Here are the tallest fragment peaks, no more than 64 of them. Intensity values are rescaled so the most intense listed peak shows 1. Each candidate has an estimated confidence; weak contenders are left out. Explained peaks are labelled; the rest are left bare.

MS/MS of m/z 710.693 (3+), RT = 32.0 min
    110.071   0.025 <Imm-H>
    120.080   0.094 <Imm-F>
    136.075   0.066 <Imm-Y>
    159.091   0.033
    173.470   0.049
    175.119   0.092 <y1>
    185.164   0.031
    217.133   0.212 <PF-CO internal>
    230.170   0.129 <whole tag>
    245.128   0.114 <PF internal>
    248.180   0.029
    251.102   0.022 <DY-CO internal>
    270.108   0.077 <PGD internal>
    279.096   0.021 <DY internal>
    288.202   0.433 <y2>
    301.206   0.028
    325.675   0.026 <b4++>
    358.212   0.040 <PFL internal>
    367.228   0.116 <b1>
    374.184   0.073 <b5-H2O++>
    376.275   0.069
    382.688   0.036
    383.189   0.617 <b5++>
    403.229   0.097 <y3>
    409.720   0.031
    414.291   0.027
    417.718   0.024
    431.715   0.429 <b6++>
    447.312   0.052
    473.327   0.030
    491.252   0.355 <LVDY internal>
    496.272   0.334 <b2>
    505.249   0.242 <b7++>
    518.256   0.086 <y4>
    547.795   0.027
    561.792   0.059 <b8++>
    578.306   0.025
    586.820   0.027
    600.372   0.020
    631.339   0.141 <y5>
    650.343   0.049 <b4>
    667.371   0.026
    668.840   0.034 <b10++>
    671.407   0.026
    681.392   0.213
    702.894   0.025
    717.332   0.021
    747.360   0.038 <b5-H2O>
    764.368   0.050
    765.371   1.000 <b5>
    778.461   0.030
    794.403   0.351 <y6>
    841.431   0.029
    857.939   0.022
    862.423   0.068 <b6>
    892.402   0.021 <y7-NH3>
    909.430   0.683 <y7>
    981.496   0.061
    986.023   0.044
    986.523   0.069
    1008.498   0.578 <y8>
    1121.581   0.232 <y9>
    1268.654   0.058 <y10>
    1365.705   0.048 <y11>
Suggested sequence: (+229.16)-HEPGDPFLVDYIDDLR
Posterior probability: 0.99
PTMs: a TMT 6/10/11-plex tag on the N-terminus
Molecular formula: C94[13C]4H145N22[15N]O30
Monoisotopic mass: 2129.0632 Da
Explained intensity: 86%
Bonds covered: 14 of 15
Species: Chaetomium thermophilum

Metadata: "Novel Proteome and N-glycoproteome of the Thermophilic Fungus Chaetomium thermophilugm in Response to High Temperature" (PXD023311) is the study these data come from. Sample from Thermochaetoides thermophila. Cleaved with trypsin. Fragment spectra were generated by HCD and measured on Q Exactive Plus.